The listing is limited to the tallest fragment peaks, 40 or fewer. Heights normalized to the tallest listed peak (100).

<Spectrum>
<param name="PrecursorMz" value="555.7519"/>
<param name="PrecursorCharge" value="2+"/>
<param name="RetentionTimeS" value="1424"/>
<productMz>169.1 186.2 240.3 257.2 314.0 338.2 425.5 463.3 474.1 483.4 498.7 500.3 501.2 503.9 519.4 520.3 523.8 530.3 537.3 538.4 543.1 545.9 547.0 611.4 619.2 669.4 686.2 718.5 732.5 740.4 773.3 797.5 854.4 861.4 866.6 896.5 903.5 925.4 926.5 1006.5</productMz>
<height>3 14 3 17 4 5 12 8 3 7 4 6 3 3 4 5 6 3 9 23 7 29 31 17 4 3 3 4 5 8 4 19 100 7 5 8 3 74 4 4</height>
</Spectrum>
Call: NAAGGEWSYR (prob. 99%)
Precursor mass error: +0.2 ppm | Backbone bonds with an ion: 7 of 9
Marked peaks: 338.2 y(2); 425.5 y(3); 611.4 y(4); 740.4 y(5); 797.5 y(6); 854.4 y(7); 925.4 y(8); 463.3 y(8)++; 186.2 b(2); 257.2 b(3); 500.3 b(6); 686.2 b(7); 773.3 b(8); 169.1 b(2)-NH3; 240.3 b(3)-NH3; 669.4 b(7)-NH3; 547.0 p-H2O++; 926.5 y(8) isotope

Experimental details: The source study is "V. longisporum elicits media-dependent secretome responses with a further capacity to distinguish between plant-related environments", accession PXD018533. The sample was taken from Verticillium longisporum. Supernatant proteins precipitated with TCA/acetone, separated by 12% SDS-PAGE, lanes cut into ten slices, in-gel trypsin digestion; C18 PepMap nano-LC with LTQ Velos Pro MS/MS; Proteome Discoverer Sequest/Mascot search, spectral counting. Recorded for this sample: strain: Vl43; material: culture supernatant (exoproteome); medium: simulated xylem medium; time: 4 days in test medium after 4 days pre-culture. Enzyme: trypsin. Tandem mass spectra were obtained on LTQ Orbitrap Velos by means of CID fragmentation. MS2 resolution: low (0.5 m/z tolerance).